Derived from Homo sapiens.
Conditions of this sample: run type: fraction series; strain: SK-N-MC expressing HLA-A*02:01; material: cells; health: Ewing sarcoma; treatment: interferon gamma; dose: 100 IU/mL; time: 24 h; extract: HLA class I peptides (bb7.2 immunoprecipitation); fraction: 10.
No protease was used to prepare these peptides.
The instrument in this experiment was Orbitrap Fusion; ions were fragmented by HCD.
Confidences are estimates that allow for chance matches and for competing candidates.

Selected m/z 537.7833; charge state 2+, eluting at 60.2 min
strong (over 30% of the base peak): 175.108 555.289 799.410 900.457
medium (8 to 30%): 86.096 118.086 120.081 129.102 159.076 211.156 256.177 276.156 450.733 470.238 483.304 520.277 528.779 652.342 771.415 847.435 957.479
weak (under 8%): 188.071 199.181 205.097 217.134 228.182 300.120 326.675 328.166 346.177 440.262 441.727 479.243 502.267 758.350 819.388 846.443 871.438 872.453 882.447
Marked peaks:
- 118.09: y1
- 120.08: F immonium
- 159.08: int TG
- 175.11: y2
- 228.18: a2
- 256.18: b2
- 276.16: y3
- 300.12: int PSD
- 326.68: b6²⁺
- 328.17: int PFT-H2O
- 346.18: int PFT
- 440.26: b4
- 441.73: b8-H2O²⁺
- 450.73: b8²⁺
- 470.24: b9-H2O²⁺
- 479.24: b9²⁺
- 502.27: y5-H2O
- 520.28: y5
- 528.78: precursor-H2O²⁺
- 555.29: b5
- 652.34: b6
- 771.42: a7
- 799.41: b7
- 819.39: y8
- 882.45: b8-H2O
- 900.46: b8
- 957.48: b9
Assignment: RVPSDPFTGV - 99%
PTMs: none | Formula: C48H75N13O15 | Error: +1.4 ppm | Bonds covered: 7 of 9 | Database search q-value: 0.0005 | Observed mass: 1073.552 Da